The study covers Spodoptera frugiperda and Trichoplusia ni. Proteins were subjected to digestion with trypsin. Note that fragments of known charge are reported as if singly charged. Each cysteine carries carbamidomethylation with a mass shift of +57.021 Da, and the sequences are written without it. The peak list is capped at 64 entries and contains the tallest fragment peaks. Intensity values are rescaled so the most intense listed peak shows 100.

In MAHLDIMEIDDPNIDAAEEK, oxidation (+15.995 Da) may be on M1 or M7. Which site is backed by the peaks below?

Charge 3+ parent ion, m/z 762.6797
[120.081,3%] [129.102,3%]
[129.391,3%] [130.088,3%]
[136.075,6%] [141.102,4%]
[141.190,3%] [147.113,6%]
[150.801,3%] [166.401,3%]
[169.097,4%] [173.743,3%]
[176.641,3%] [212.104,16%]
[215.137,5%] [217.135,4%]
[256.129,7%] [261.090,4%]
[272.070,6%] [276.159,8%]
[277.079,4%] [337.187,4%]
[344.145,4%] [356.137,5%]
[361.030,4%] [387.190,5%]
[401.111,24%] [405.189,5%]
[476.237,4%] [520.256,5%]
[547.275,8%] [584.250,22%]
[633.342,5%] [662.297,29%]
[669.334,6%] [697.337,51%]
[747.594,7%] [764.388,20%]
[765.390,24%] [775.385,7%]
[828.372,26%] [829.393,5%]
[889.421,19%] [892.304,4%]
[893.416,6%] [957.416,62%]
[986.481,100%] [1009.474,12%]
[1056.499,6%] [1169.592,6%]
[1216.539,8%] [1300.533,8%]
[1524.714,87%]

b3 at 356.137, b5 at 584.250 and b6 at 697.337 can be explained by M1 but not by M7. The modification sits at M1, so the peptide is M[Oxidation]AHLDIMEIDDPNIDAAEEK.

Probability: 0.99
Assigned peaks:
- 129.102: y1-H2O
- 130.088: y1-NH3
- 147.113: y1
- 212.104: internal PN
- 261.090: internal ME
- 276.159: y2
- 344.145: internal IDD
- 356.137: b3
- 387.190: y3-H2O
- 476.237: y4
- 520.256: b5-CH4SO
- 547.275: y5
- 584.250: b5
- 662.297: y6
- 697.337: b6
- 775.385: y7
- 828.372: b7
- 889.421: y8
- 893.416: b8-CH4SO
- 957.416: b8
- 986.481: y9
- 1216.539: y11
- 1300.533: b11